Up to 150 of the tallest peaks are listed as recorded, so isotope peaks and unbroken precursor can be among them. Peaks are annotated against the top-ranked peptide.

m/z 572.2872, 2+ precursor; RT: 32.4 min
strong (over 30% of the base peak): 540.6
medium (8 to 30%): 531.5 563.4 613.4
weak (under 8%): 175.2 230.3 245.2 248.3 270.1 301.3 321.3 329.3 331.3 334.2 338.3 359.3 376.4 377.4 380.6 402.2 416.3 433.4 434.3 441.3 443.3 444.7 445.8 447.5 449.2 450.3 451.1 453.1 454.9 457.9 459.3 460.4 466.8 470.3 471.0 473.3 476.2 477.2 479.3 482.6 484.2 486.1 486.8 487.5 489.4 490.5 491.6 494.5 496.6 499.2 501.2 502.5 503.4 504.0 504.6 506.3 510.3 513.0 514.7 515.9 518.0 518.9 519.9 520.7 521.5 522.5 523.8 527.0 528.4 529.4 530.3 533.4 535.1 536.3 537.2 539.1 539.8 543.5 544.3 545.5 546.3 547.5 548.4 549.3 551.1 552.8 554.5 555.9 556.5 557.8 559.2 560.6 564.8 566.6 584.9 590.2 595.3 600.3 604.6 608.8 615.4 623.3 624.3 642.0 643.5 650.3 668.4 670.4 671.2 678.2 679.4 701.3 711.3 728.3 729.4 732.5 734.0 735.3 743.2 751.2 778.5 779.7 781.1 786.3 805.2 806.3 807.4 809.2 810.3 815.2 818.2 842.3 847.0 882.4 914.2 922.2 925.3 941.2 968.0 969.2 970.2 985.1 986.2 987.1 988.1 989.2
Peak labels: y(5)+ = 613.4, b(3)+ +(+229.16)-VSD = 531.5, precursor-H2O++ = 563.4
Candidates, best first:
1) (+229.16)-VSDFGM(+15.99)SR, 0.90
Monoisotopic mass: 1142.5593 Da
Precursor error: +0.5 ppm
Bond coverage: 1 of 7
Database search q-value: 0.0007
Taxon: Homo sapiens
Observed mass: 1142.560 Da
Residues the ladder does not order: V1-D3, F4-R8

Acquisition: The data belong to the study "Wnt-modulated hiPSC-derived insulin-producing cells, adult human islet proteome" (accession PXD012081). The sample under study is from Homo sapiens. Sample details: run type: fraction series; material: hiPSC-derived pancreatic endocrine cells and adult pancreatic islets (mixed in TMT pool); extract: basic pH reversed-phase peptide fraction. Enzyme: trypsin. Mass spectrometer Orbitrap Fusion, fragmentation CID. Fragment tolerance: 0.5 m/z.